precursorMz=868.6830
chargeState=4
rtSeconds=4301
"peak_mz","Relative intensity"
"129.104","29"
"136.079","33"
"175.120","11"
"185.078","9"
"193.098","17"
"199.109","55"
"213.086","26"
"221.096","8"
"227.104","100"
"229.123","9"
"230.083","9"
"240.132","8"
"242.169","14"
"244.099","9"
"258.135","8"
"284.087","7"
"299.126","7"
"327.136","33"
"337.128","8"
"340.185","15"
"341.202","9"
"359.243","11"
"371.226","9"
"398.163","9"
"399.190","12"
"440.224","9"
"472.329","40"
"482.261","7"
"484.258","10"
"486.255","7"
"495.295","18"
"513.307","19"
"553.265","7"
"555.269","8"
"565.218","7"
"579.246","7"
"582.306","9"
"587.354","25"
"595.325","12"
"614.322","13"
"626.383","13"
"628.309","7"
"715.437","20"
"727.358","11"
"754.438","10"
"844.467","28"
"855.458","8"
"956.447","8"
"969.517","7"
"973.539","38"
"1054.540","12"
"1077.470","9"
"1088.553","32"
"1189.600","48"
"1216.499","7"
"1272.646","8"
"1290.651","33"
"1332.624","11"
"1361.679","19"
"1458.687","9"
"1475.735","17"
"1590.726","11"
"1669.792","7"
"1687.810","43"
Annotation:
imm. Y 136.079
y1 175.120
internal-PE-CO 199.109
internal-PD 213.086
internal-PE 227.104
internal-IPE 340.185
y3 359.243
internal-IKE 371.226
y4 472.329
internal-EKDI 486.255
b5-H2O 495.295
b5 513.307
y5 587.354
b6 626.383
y6 715.437
b7 754.438
y8 973.539
b10 1054.540
y9 1088.553
y10 1189.600
y11-H2O 1272.646
y11 1290.651
b12 1332.624
y12 1361.679
y13-NH3 1458.687
y13 1475.735
y15-H2O 1669.792
y15 1687.810
Ranking: {"AAIKELQDQGYDIPELPDNATTDEEKDILAR": "very high"}
Mods: none | Theoretical neutral mass: 3470.7053 Da | Precursor error: -0.7 ppm | Matched intensity: 64% | Backbone bonds with an ion: 17 of 30 | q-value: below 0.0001 | From protein: Isocitrate dehydrogenase [NADP] (icd, P50216) | Measured neutral mass: 3470.703 Da | Order taken from the database: A1-E5, D8-G10, Y11-D12, I13-L16, P17-D18, L29-A30

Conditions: The biological source of the sample is Corynebacterium glutamicum ATCC 13032. Conditions of this sample: strain: ATCC 13032; genotype: wild type; material: cells; medium: glucose minimal medium; time: late exponential phase; treatment: regular iron; dose: 36 µM iron. enzyme=trypsin. The instrument used was TripleTOF 6600.